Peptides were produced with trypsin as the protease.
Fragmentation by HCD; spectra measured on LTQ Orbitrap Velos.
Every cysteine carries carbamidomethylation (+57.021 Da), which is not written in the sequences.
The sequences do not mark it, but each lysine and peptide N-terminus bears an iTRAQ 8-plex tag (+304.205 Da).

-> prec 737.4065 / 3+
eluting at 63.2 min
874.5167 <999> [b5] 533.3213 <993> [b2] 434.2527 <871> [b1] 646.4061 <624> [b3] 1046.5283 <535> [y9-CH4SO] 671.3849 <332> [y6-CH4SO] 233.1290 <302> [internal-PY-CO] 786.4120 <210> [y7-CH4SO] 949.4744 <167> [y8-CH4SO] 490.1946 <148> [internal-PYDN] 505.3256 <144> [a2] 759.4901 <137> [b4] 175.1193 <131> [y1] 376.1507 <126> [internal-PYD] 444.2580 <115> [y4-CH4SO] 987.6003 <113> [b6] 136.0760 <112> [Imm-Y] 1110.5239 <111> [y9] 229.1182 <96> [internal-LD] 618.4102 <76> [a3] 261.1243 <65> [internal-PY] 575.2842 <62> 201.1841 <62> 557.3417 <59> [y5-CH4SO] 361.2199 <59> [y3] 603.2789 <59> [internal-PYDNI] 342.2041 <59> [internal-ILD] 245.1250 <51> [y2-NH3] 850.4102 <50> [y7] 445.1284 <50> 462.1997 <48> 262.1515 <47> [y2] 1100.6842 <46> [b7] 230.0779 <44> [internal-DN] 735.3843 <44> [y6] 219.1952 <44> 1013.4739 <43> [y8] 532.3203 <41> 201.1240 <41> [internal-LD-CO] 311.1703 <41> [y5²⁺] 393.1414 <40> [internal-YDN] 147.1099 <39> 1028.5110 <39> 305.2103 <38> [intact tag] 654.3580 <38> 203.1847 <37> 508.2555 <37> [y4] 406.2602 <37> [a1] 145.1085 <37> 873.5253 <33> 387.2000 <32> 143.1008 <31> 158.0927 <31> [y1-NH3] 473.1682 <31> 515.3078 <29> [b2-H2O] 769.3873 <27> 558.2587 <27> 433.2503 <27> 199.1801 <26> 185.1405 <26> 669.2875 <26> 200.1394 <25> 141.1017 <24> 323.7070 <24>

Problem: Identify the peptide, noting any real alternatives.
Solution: EVILDLIPYDNIM[Oxidation]VSR
Estimated confidence: secure, 99%

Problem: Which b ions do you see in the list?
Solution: b1, b2, b3, b4, b5, b6 and b7.

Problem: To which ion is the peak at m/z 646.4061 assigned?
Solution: The peak at m/z 646.4061 is assigned to b3, which represents the first 3 residues (EVI), charge 1+.